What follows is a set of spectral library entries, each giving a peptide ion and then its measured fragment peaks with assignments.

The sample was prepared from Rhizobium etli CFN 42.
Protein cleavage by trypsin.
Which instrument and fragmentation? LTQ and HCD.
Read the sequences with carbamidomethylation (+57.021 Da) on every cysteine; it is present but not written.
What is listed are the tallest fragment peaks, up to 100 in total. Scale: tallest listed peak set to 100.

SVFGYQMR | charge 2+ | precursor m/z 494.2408
110.072 1
114.092 2
120.081 33 Imm-F
129.111 10
131.118 1
136.076 6 Imm-Y
158.093 1 y1-NH3
159.113 73 a2
175.120 11 y1
177.103 3 int FG-CO
178.267 2
183.150 1
185.166 1
187.108 19 b2
199.181 1
205.098 5 int FG
217.098 1
219.113 2
219.150 1
225.124 1
235.108 3
242.151 2
259.222 5
263.103 6
283.112 3
285.672 4
287.216 2
288.204 4
289.134 1 y2-NH3
292.130 2 int YQ
299.146 1 y4++
302.168 1
306.160 4 y2
311.107 1
349.152 1 int GYQ
350.694 6
368.161 1 int FGY
401.190 6 y6++
403.231 2
417.193 2 y3-NH3
426.699 2
434.219 8 y3
463.226 4
463.767 2
469.254 1
471.778 2
472.772 14
496.220 1 int FGYQ
540.290 1
550.300 5
570.337 8
597.283 16 y4
603.328 2
610.333 1
627.359 16
630.362 1
633.322 1
637.276 1 y5-NH3
654.305 57 y5
679.343 5
685.365 3
700.380 7
726.428 7
746.405 6
760.403 1
774.509 1
776.453 2
784.347 3 y6-NH3
801.373 100 y6
814.406 1
841.455 4
842.404 2
852.391 6
857.439 1
Match confidence: near certain, 99%

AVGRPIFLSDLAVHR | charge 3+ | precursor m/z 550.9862
110.072 6 Imm-H
120.081 27 Imm-F
129.111 100
136.076 5
141.103 6
143.118 19 a2
158.093 7 y1-NH3
169.098 9
171.113 7 b2
173.129 6
175.119 25 y1
178.266 16
186.088 6
187.144 10
201.124 6
231.154 17
232.141 5 b5-H2O++
239.151 17
243.154 7
256.177 18
259.221 11
261.163 7
287.216 5
288.204 8
298.188 7 y5++
312.178 10 y2
314.191 18
327.701 6
328.206 17
332.202 16
333.156 25
356.237 5
357.227 5
371.225 9 b7++
399.217 8 y7++
399.280 7
411.247 23 y3
427.275 8
427.766 6 b8++
442.765 11
447.312 6
451.771 14
482.284 44 y4
492.299 31
501.305 56
528.792 6 b10++
536.842 14
541.263 10
541.837 13
546.381 5
576.355 6
583.378 7
594.373 14 b6
595.369 24 y5
615.402 5
618.358 7
619.361 10
647.429 12
654.395 51
656.410 68
675.420 6
700.437 11
710.396 23 y6
713.449 6 a7
728.424 9
740.924 28 y13++
741.439 67 b7
746.433 10
755.460 5
757.374 7
767.485 8
769.493 11
773.471 20
797.428 48 y7
810.467 6
815.464 15
817.519 5
826.535 5 a8
827.492 36
832.472 12
833.490 10
845.504 56
854.527 14 b8
856.444 5
870.544 30
873.457 5
886.476 5
888.499 11
902.537 12
910.513 9 y8
914.547 9
926.562 5
931.545 11
944.572 13
946.596 5
973.609 12
1001.603 77
1005.554 5
1056.585 29 b10
1112.586 7
Match confidence: near certain, 99%

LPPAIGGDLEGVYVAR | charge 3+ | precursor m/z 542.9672
110.072 6
120.081 16
129.103 6
129.111 93
136.076 12 Imm-Y
154.160 5
157.134 5
169.098 5
175.119 40 y1
178.258 16
178.267 36
183.150 16 a2
185.129 5
186.124 15
197.129 8
199.181 10
201.124 5
211.145 17 b2
214.119 9
215.140 59
227.176 6
243.135 53
244.093 8
245.171 8
246.157 11 y2
250.118 6
267.244 31
287.216 10
295.238 16
301.132 6
304.162 42
310.213 8
316.205 5
325.152 6
342.215 10
344.147 5
344.237 6
345.226 13 y3
356.194 32
357.178 44
358.254 9
370.209 19
373.220 7
379.235 12 b4
387.236 15
401.262 6
410.266 9
418.205 16
420.261 9
427.277 6
428.251 14
429.287 6
430.251 13
456.246 12
456.310 6
472.294 22
473.292 6
482.242 5
485.774 13
492.320 11 b5
498.313 14
503.293 7
508.289 55 y4
515.339 29
525.288 5
525.329 14
526.226 9
526.301 8
531.290 55
533.263 6
533.766 6
556.343 6
590.330 12 y5-NH3
607.359 8 y5
608.305 8
630.358 97
643.316 6
656.410 6
657.412 10
664.380 53 y6
721.390 30 b8
727.445 6
728.450 11
729.426 27
737.395 13
756.401 6
760.402 8
775.399 9
793.421 13 y7
794.455 7
826.441 7
834.474 15 b9
839.517 7
841.535 7
843.470 100
874.469 7
928.640 23
972.512 17
983.483 11
1020.540 13 b11
Match confidence: near certain, 99%

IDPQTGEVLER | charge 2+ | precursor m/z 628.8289
110.072 3
115.087 5
120.081 10
129.111 7
136.076 3
141.102 1
175.119 12 y1
178.256 1
178.265 20
183.113 2
183.150 4
185.092 2
198.124 7 int PQ-CO
201.124 7 a2
211.145 5
226.119 32 int PQ
229.119 7 b2
249.124 6
258.145 1
262.120 3
274.188 3
277.119 5
282.182 2
283.140 2
297.156 3
304.163 3 y2
309.157 2 int PQT-H2O
327.167 8 int PQT
341.146 2 int DPQ
346.141 2
364.151 2
371.176 3
390.210 4
410.242 2
417.180 2
417.246 5 y3
435.188 1
441.221 2
448.732 1
456.235 2
457.242 7 y8-H2O++
466.246 2 y8++
470.279 2
478.791 2
487.795 2
491.280 1
497.256 3
503.294 5
505.767 23 y9-H2O++
506.263 27 y9-NH3++
513.255 2
514.773 100 y9++
516.315 7 y4
523.314 1
539.297 3
540.289 2
541.319 1
554.773 1
555.275 1 b5
563.327 3
571.841 20
572.288 3 y10++
583.365 2
602.364 5
603.292 5
645.357 4 y5
652.389 1
653.374 4
657.449 1
673.401 11
702.380 30 y6
722.314 1
723.429 3
724.412 9
759.384 2
785.416 3 y7-H2O
803.427 73 y7
822.495 2
823.481 6
831.396 2
834.532 2
845.494 3
846.525 10
873.465 2
885.447 5
894.518 3
913.478 2 y8-H2O
914.461 8 y8-NH3
931.486 18 y8
974.583 6
980.568 4
981.551 10
982.570 3
996.409 2
998.427 2
1028.539 29 y9
1045.620 11
1142.672 2
1143.560 4 y10
1153.546 1
Match confidence: near certain, 99%

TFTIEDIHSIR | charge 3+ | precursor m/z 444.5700
110.072 16 Imm-H
120.081 35 Imm-F
129.111 30
136.076 4
142.123 3
143.118 4
146.093 3
149.045 3
157.134 5
158.093 3 y1-NH3
169.134 4
173.129 7
175.119 31 y1
176.108 6
177.103 6
178.261 14
178.270 3
183.150 4
185.129 4
185.165 4
187.145 75
197.129 14
199.181 3
201.087 3
201.124 19
211.144 4
215.139 27
217.083 5
219.150 5
221.129 100 a2
228.135 7
231.114 4 b2-H2O
232.141 50
243.135 3
246.157 4
249.124 13 b2
251.151 3
256.651 12 y4++
259.222 5
261.164 3
285.136 3
287.217 3
288.203 8 y2
300.193 3
303.176 3
312.156 22
313.160 50
313.191 10 y5++
329.194 3
330.167 22
331.170 48
331.217 3
332.202 5
340.208 6
341.019 7
358.162 3 int IED
359.029 23
363.706 6
370.706 4 y6++
375.236 24 y3
377.197 6
379.209 5
400.233 3
413.743 5
416.259 9
419.281 4
426.223 11 y7-H2O++
427.195 3
429.091 3
435.228 12 y7++
446.193 4
459.210 4 int TIED
461.330 8
469.288 3
491.771 10 y8++
492.226 8
494.237 5
512.295 24 y4
530.328 5
532.366 7
533.289 4 y9-H2O++
542.296 6 y9++
547.288 4
558.252 3
574.411 6
599.400 4
625.379 18 y5
628.342 4
639.293 4
643.391 10
645.450 3
688.455 3
703.463 6
726.406 11
740.406 25 y6
754.319 5
774.492 8
851.440 7 y7-H2O
869.449 69 y7
982.535 6 y8
Match confidence: near certain, 99%